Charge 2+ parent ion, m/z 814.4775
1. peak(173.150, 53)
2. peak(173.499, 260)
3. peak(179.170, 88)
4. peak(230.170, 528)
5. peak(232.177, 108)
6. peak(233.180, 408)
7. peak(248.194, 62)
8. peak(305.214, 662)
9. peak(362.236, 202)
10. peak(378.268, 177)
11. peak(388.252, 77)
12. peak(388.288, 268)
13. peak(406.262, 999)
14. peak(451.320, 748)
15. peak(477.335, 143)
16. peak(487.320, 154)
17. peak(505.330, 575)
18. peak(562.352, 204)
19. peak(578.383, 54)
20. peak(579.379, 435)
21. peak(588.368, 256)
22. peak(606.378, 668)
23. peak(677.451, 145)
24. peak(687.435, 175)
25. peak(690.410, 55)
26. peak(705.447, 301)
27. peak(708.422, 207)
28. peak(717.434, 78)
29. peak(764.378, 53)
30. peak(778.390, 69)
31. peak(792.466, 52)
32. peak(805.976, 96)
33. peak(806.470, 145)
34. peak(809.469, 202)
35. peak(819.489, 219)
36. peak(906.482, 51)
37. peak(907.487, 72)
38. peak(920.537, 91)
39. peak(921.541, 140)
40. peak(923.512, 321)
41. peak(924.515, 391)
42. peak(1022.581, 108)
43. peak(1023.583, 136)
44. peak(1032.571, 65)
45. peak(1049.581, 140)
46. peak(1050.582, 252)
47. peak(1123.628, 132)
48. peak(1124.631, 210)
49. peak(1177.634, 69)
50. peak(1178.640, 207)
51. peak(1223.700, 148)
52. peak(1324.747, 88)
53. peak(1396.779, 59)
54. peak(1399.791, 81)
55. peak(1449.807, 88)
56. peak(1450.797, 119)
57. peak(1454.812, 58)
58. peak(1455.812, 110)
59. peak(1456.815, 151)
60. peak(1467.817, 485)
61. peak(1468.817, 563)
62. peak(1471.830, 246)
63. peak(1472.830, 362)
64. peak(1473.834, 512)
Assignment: [TMTpro]-TVTVNTEQK[TMTpro] (0.99)
Precursor error: -2.0 ppm; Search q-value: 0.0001; Source protein: Myosin light chain kinase, smooth muscle (Mylk, D3ZFU9); Position in protein: 1494-1502; Neutral mass: 1626.940 Da; Order not shown by the fragments: none
Fragment matches: 406.262 = b1; 451.320 = y1; 606.378 = b3; 305.214 = intact tag; 505.330 = b2; 579.379 = y2; 923.512 = y5; 705.447 = b4; 588.368 = b3-H2O; 819.489 = b5; 708.422 = y3; 562.352 = y2-NH3; 809.469 = y4; 378.268 = a1; 687.435 = b4-H2O; 487.320 = b2-H2O; 677.451 = a4; 477.335 = a2; 1049.581 = b7; 1023.583 = y6 isotope; 1123.628 = y7; 1022.581 = y6; 920.537 = b6; 1177.634 = b8; 690.410 = y3-H2O; 578.383 = a3; 906.482 = y5-NH3

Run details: organism=Rattus norvegicus. Peptides were produced with trypsin as the protease. Recorded with HCD fragmentation (instrument: Orbitrap Fusion).